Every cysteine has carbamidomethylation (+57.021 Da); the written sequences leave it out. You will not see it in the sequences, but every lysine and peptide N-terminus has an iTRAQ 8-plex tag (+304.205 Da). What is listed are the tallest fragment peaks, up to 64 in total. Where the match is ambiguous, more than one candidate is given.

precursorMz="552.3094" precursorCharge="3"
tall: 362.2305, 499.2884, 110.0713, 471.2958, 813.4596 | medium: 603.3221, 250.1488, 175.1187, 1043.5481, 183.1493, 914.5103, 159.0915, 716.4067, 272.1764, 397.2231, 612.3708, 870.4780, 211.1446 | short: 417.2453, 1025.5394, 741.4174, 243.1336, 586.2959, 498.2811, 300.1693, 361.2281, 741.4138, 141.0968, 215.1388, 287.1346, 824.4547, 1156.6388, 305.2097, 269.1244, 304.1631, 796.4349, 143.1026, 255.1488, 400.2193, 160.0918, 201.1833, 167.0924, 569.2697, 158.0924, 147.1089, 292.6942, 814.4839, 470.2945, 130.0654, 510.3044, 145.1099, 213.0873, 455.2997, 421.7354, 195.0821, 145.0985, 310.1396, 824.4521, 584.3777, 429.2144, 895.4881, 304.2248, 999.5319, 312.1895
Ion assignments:
* 175.12 = y1+
* 304.16 = y2+
* 417.25 = y3+
* 603.32 = y4+
* 716.41 = y5+
* 813.46 = y6+
* 914.51 = y7+
* 1043.55 = y8+
* 1156.64 = y9+
* 362.23 = b1+
* 499.29 = b2+
* 250.15 = b2++
* 612.37 = b3+
* 741.42 = b4+
* 421.74 = b5++
* 158.09 = y1-NH3+
* 287.13 = y2-NH3+
* 400.22 = y3-NH3+
* 586.30 = y4-NH3+
* 796.43 = y6-NH3+
* 1025.54 = y8-H2O+
* 824.45 = b5-H2O+
* 471.30 = a2+
* 584.38 = a3+
* 183.15 = internal PI-CO
* 211.14 = internal PI
* 215.14 = internal LE-CO
* 243.13 = internal LE
* 272.18 = internal IW-CO
* 300.17 = internal IW
* 312.19 = internal TPI
* 397.22 = internal PIW
* 429.21 = internal WIE
* 510.30 = internal PIWI
* 110.07 = imm. H
* 159.09 = imm. W
* 305.21 = tag ion
Sequence: GHLETPIWIER [almost certain]
Modified residues: only the fixed ones
Elemental formula: C69[13C]7H119N20[15N]O20
Intensity explained: 85%
Cleavages seen: 10 of 10
Protein match: Neutral alpha-glucosidase AB (Ganab, Q8BHN3)
Protein's organism: Mus musculus
Neutral mass: 1653.906 Da

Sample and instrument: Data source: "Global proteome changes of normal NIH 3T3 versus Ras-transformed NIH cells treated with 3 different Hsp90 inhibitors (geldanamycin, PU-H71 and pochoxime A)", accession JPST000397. Organism: Mus musculus. Sample conditions: material: cultured fibroblast cells; time: 24 h treatment; medium: DMEM with 10% fetal bovine serum; mixed in run: normal NIH-3T3 and Ras-transformed NIH-3T3 cells treated with vehicle (DMSO), geldanamycin, PU-H71 or pochoxime A. Proteolysis was carried out with trypsin. Acquired on TripleTOF 5600.